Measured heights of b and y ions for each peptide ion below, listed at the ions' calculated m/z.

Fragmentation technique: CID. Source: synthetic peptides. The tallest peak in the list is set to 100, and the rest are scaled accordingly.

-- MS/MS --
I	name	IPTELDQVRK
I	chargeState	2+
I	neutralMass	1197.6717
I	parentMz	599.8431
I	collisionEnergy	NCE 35
211.144 4 [b2]
303.214 3 [y2]
312.192 3 [b3]
323.188 1 [y5 2+]
402.282 3 [y3]
441.234 9 [b4]
444.251 2 [y7 2+]
494.775 19 [y8 2+]
526.790 23 [b9 2+]
530.341 25 [y4]
543.301 100 [y9 2+]
554.318 10 [b5]
645.368 10 [y5]
669.345 13 [b6]
758.452 12 [y6]
797.404 2 [b7]
887.495 7 [y7]
896.472 2 [b8]
988.542 9 [y8]
1052.573 10 [b9]
1085.595 2 [y9]

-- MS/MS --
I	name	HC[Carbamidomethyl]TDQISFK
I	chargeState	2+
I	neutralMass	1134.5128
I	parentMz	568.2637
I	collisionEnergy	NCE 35
294.181 10 [y2]
298.097 42 [b2]
381.213 26 [y3]
399.145 3 [b3]
421.677 3 [b7 2+]
494.297 7 [y4]
495.211 3 [b8 2+]
499.734 21 [y8 2+]
514.171 92 [b4]
622.356 38 [y5]
642.230 10 [b5]
737.383 17 [y6]
755.314 25 [b6]
838.430 100 [y7]
842.346 15 [b7]
989.415 24 [b8]
998.461 83 [y8]

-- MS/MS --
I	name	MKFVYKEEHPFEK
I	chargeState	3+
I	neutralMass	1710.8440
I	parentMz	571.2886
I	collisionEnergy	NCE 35
260.143 6 [b2]
399.223 1 [b6 2+]
407.211 4 [b3]
423.224 1 [y3]
506.280 2 [b4]
520.277 9 [y4]
522.261 4 [y8 2+]
528.265 7 [b8 2+]
596.795 5 [b9 2+]
603.793 5 [y9 2+]
653.327 14 [y10 2+]
657.336 2 [y5]
669.343 2 [b5]
718.855 4 [b11 2+]
726.862 100 [y11 2+]
783.376 10 [b12 2+]
786.378 3 [y6]
790.909 13 [y12 2+]
797.438 1 [b6]
915.421 3 [y7]

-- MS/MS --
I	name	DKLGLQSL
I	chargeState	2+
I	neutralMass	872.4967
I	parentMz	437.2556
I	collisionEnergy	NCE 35
132.102 7 [y1]
207.621 1 [b4 2+]
219.134 45 [y2]
244.129 33 [b2]
328.192 1 [b6 2+]
347.193 33 [y3]
357.213 21 [b3]
371.708 14 [b7 2+]
379.742 2 [y7 2+]
414.235 29 [b4]
460.277 9 [y4]
517.298 23 [y5]
527.319 43 [b5]
630.382 100 [y6]
655.377 64 [b6]
742.409 29 [b7]

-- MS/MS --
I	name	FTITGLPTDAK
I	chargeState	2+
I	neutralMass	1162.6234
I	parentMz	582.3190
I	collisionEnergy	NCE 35
218.150 7 [y2]
249.123 33 [b2]
333.177 3 [y3]
362.207 5 [b3]
434.225 3 [y4]
458.261 25 [y9 2+]
463.255 33 [b4]
520.277 11 [b5]
531.277 97 [y5]
633.361 30 [b6]
644.361 26 [y6]
701.383 94 [y7]
730.413 1 [b7]
802.430 100 [y8]
831.461 1 [b8]
915.515 82 [y9]
946.488 11 [b9]
1016.562 5 [y10]
1017.525 8 [b10]

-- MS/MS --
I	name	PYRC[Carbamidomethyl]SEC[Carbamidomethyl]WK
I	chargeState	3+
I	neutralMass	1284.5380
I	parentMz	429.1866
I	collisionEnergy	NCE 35
147.113 3 [y1]
209.116 2 [b3 2+]
261.123 2 [b2]
289.131 2 [b4 2+]
332.647 2 [b5 2+]
333.192 4 [y2]
397.169 9 [b6 2+]
417.224 3 [b3]
477.184 11 [b7 2+]
493.223 11 [y3]
513.218 39 [y7 2+]
570.224 7 [b8 2+]
577.255 2 [b4]
594.750 100 [y8 2+]
622.265 3 [y4]
664.287 1 [b5]
709.297 2 [y5]
793.330 4 [b6]
869.328 1 [y6]
953.360 3 [b7]

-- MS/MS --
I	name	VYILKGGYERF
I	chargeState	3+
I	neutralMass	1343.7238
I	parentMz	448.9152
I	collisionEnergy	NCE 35
166.086 2 [y1]
263.139 11 [b2]
366.226 1 [b7 2+]
376.223 1 [b3]
428.719 3 [y7 2+]
485.261 7 [y8 2+]
541.803 100 [y9 2+]
590.330 1 [b10 2+]
623.335 11 [y10 2+]
731.445 2 [b7]

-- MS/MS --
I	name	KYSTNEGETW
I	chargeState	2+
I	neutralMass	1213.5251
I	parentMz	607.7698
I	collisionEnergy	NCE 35
205.097 30 [y1]
292.166 5 [b2]
306.145 50 [y2]
362.169 1 [b6 2+]
379.198 8 [b3]
390.680 2 [b7 2+]
435.187 4 [y3]
455.201 7 [b8 2+]
480.245 5 [b4]
492.209 17 [y4]
505.725 47 [b9 2+]
594.288 17 [b5]
621.251 7 [y5]
723.331 32 [b6]
735.294 12 [y6]
780.352 7 [b7]
836.342 8 [y7]
909.395 77 [b8]
923.374 10 [y8]
1010.443 100 [b9]
1086.438 2 [y9]

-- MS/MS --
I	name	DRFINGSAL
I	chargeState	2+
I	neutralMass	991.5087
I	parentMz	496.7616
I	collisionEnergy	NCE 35
203.139 21 [y2]
272.135 5 [b2]
290.171 3 [y3]
347.193 10 [y4]
395.696 15 [b7 2+]
419.204 4 [b3]
431.214 100 [b8 2+]
439.248 20 [y8 2+]
461.235 30 [y5]
532.288 26 [b4]
574.320 2 [y6]
646.331 17 [b5]
703.352 5 [b6]
721.388 6 [y7]
790.384 24 [b7]
861.421 67 [b8]

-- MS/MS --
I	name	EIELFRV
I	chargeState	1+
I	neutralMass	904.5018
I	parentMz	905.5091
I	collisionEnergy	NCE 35
274.187 2 [y2]
372.177 9 [b3]
421.256 5 [y3]
485.261 5 [b4]
534.340 62 [y4]
632.329 3 [b5]
663.382 5 [y5]
776.466 71 [y6]
788.430 100 [b6]

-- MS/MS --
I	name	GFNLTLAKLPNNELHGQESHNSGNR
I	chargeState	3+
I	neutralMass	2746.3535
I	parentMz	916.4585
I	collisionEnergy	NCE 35
319.140 4 [b3]
346.183 1 [y3]
386.178 1 [y7 2+]
432.224 3 [b4]
433.215 4 [y4]
514.729 2 [y9 2+]
528.316 1 [b10 2+]
533.272 4 [b5]
543.240 6 [y10 2+]
547.258 7 [y5]
585.338 3 [b11 2+]
611.769 17 [y11 2+]
642.359 2 [b12 2+]
646.356 12 [b6]
668.311 11 [y12 2+]
684.317 8 [y6]
706.880 3 [b13 2+]
717.393 8 [b7]
732.832 4 [y13 2+]
763.422 2 [b14 2+]
771.349 18 [y7]
789.854 7 [y14 2+]
831.952 9 [b15 2+]
845.488 5 [b8]
846.875 9 [y15 2+]
860.462 7 [b16 2+]
895.402 100 [y16 2+]
900.392 15 [y8]
951.944 68 [y17 2+]
958.572 26 [b9]
989.013 11 [b18 2+]
1015.991 61 [y18 2+]
1028.450 5 [y9]
1032.529 3 [b19 2+]
1051.510 80 [y19 2+]
1085.472 33 [y10]
1101.059 5 [b20 2+]
1108.052 57 [y20 2+]
1158.080 4 [b21 2+]
1158.576 55 [y21 2+]
1169.668 2 [b11]
1201.596 4 [b22 2+]
1215.118 10 [y22 2+]
1222.531 14 [y11]
1283.711 2 [b12]
1287.128 3 [b24 2+]
1335.615 5 [y12]
1345.673 1 [y24 2+]
1412.753 5 [b13]
1464.657 1 [y13]
1525.837 5 [b14]
1662.896 1 [b15]
1789.796 2 [y16]

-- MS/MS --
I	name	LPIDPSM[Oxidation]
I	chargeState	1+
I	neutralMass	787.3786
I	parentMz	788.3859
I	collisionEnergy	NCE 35
253.085 11 [y2]
324.228 2 [b3]
350.138 100 [y3]
439.255 76 [b4]
465.165 59 [y4]
536.308 7 [b5]
578.249 6 [y5]
623.340 36 [b6]
675.302 40 [y6]

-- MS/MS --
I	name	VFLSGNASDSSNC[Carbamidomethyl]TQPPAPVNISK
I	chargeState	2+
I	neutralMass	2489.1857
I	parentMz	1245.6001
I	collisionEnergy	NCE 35
461.272 2 [y4]
657.393 13 [y6]
689.362 3 [b7]
728.430 2 [y7]
776.394 2 [b8]
825.483 1 [y8]
891.421 2 [b9]
922.536 100 [y9]
1022.474 1 [y20 2+]
1050.594 2 [y10]
1065.990 2 [y21 2+]
1122.532 3 [y22 2+]
1151.642 4 [y11]
1196.066 1 [y23 2+]
1311.673 3 [y12]
1339.558 1 [b13]
1425.715 3 [y13]
1440.606 2 [b14]
1512.748 2 [y14]
1568.665 44 [b15]
1599.780 5 [y15]
1714.807 2 [y16]
1801.839 3 [y17]
1833.807 8 [b18]